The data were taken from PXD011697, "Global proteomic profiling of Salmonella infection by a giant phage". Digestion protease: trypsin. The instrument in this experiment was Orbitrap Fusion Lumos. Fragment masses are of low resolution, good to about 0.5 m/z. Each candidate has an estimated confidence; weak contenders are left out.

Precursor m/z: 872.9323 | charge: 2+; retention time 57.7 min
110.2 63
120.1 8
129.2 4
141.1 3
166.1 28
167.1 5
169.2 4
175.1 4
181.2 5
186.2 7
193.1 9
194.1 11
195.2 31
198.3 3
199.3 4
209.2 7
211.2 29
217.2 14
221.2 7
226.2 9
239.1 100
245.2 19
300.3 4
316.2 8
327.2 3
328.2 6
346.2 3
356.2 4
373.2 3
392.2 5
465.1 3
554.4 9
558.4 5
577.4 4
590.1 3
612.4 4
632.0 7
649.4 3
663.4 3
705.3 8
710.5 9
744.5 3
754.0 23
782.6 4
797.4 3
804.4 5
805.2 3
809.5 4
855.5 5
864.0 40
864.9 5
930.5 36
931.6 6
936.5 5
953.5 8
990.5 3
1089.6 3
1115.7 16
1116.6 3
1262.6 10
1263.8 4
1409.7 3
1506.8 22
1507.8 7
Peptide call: HTPFFK[Carbamidomethyl]GYRPQFY
Reliability: 75%
Identified fragments: 239.1 is b2 | 864.0 is prec-H2O²⁺ | 930.5 is y7 | 211.2 is a2 | 754.0 is y11²⁺ | 1506.8 is y11 | 1115.7 is y8 | 1262.6 is y9 | 710.5 is y5 | 554.4 is y4 | 120.1 is immonium F | 705.3 is y10²⁺ | 632.0 is y9²⁺ | 1507.8 is y11 13C | 221.2 is b2-H2O | 931.6 is y7 13C | 558.4 is y8²⁺ | 804.4 is y12²⁺ | 612.4 is b5-H2O | 1263.8 is y9 13C | 1409.7 is y10 | 1116.6 is y8 13C | 797.4 is b6-H2O